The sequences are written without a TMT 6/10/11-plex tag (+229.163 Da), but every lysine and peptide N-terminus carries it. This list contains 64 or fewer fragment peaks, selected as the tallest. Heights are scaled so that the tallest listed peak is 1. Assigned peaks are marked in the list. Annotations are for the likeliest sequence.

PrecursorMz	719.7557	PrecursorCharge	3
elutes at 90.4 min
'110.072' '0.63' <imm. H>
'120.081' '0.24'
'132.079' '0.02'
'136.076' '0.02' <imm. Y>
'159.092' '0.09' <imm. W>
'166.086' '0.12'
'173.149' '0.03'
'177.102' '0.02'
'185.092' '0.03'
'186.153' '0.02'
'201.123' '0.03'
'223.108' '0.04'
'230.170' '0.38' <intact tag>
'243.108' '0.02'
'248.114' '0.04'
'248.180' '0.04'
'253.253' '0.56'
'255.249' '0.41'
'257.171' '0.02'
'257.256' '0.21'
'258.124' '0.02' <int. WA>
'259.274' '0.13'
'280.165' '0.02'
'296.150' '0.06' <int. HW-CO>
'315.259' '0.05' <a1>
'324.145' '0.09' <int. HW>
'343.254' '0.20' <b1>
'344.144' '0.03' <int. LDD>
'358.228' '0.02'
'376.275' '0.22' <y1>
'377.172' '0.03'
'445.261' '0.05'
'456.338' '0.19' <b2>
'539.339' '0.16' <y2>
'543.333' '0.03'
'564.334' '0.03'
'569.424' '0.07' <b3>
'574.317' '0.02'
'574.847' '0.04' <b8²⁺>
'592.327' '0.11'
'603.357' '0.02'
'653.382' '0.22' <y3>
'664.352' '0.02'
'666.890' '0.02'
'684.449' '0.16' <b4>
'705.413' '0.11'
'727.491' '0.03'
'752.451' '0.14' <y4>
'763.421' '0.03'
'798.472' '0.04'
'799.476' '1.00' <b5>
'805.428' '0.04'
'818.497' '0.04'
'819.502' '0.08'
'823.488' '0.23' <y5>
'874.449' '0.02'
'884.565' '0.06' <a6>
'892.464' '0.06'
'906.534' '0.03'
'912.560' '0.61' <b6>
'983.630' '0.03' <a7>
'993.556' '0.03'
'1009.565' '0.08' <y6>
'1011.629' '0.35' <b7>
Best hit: LILDDLVHWAVNYK - almost certain, 99%
Explained intensity: 64%
Bond coverage: 13 of 13
Protein: Pullulanase 1 (KIW84_064685, A0A9D4WD95)
Residues: 519-532
Measured neutral mass: 2156.245 Da

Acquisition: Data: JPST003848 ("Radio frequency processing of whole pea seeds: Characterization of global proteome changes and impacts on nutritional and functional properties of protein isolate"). The sample analysed here came from Lathyrus oleraceus subsp. oleraceus. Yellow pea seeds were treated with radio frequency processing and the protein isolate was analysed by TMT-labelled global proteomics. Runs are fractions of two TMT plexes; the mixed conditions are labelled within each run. Experimental condition: material: seed protein isolate. Digest: trypsin. The experiment used Q Exactive as its mass spectrometer.